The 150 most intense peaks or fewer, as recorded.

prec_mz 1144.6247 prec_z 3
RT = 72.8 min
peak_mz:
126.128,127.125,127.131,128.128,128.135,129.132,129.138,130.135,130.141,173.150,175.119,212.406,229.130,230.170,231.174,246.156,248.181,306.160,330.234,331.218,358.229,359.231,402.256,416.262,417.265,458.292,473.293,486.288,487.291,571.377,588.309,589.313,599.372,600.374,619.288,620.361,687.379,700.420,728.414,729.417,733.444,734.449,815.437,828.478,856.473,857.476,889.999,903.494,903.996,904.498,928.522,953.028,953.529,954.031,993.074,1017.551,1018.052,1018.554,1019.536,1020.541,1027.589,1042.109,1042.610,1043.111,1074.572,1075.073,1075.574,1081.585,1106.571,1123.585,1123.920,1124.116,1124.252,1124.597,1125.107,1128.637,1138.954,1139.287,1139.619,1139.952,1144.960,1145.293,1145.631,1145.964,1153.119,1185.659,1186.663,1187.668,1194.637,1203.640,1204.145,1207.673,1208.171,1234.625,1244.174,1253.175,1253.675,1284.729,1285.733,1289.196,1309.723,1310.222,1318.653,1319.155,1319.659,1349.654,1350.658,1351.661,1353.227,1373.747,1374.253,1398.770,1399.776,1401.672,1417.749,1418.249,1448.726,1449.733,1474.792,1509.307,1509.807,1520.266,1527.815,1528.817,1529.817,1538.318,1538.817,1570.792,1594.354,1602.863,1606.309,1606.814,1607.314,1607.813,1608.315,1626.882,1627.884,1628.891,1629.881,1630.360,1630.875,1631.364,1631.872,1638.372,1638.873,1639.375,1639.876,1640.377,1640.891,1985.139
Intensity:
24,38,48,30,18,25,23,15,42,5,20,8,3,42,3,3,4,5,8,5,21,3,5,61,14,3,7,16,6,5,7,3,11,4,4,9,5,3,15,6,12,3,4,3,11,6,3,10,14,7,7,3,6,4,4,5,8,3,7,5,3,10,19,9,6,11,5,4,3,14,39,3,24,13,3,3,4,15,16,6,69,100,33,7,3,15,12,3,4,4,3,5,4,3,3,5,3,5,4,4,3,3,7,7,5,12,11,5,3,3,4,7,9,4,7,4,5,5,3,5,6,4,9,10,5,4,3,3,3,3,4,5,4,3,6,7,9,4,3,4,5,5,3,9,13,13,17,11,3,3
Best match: (+229.16)-QQIEQYSQDVK(+229.16)VENVGTVLQVGDGIAR
ID confidence: almost certain
Chemical formula: C143[13C]8H249N39[15N]2O49 | Theoretical neutral mass: 3430.8462 Da | Precursor mass error: +1.8 ppm | Intensity explained: 59% | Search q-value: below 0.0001 | Observed mass: 3430.852 Da
Peak identities: y(4) = 416.262, reporter ion = 127.131, reporter ion = 130.141, cleaved tag = 230.170, reporter ion = 127.125, reporter ion = 128.128, reporter ion = 129.132, reporter ion = 126.128, reporter ion = 129.138, b(1) = 358.229, y(1) = 175.119, y(18)²⁺ isotope = 1042.610, reporter ion = 128.135, b(2) = 486.288, prec-NH3³⁺ 2nd isotope = 1139.619, prec-NH3³⁺ isotope = 1139.287, y(12) = 1185.659, reporter ion = 130.135, b(4) = 728.414, y(4) isotope = 417.265, b(11)²⁺ isotope = 903.996, b(9) = 1349.654, y(12) isotope = 1186.663, b(9) isotope = 1350.658, b(5) = 856.473, b(3) = 599.372, b(14)²⁺ isotope = 1075.073, b(11)²⁺ = 903.494, y(15) isotope = 1528.817, y(18)²⁺ = 1042.109, y(14) isotope = 1399.776, y(18)²⁺ 2nd isotope = 1043.111, y(15) = 1527.815, y(16) isotope = 1627.884, b(13)²⁺ isotope = 1018.052, a(1) = 330.234, b(6) = 1019.536, y(14) = 1398.770, y(9) = 928.522, b(11)²⁺ 2nd isotope = 904.498, y(6) = 588.309, y(16) = 1626.882, b(12)²⁺ isotope = 953.529, b(5) isotope = 857.476, prec-NH3³⁺ 3rd isotope = 1139.952, b(4) isotope = 729.417, b(14)²⁺ = 1074.572, b(2) isotope = 487.291, y(15) 2nd isotope = 1529.817, b(6) isotope = 1020.541, b(9) 2nd isotope = 1351.661, y(7) = 687.379, b(14)²⁺ 2nd isotope = 1075.574, b(13)²⁺ = 1017.551, b(10) = 1448.726, a(3) = 571.377, b(10) isotope = 1449.733, y(13) = 1284.729, b(3) isotope = 600.374, y(16) 2nd isotope = 1628.891, b(12)²⁺ 2nd isotope = 954.031, y(13) isotope = 1285.733, prec-NH3³⁺ = 1138.954, b(17)-NH3²⁺ = 1194.637, y(8) = 815.437, b(1) isotope = 359.231, y(10) = 1027.589, y(12) 2nd isotope = 1187.668, y(2) = 246.156, b(12)²⁺ = 953.028, a(2) = 458.292, cleaved tag isotope = 231.174, a(4) = 700.420, y(2)-NH3 = 229.130, y(6) isotope = 589.313, b(7) = 1106.571, y(16) 3rd isotope = 1629.881, b(8) = 1234.625, b(13)²⁺ 2nd isotope = 1018.554, y(11) = 1128.637, a(5) = 828.478

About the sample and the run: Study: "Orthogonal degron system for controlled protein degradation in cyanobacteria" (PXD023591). Organism(s): Synechococcus elongatus PCC 7942 = FACHB-805. Sample details: strain: PCC 7942; method: TMT labelling, nanoLC-MS/MS Q Exactive HF-X, HCD DDA; mixed conditions: uninduced, 2 h induced, 4 h induced degron system (3 replicates each). Peptides were produced with trypsin as the protease.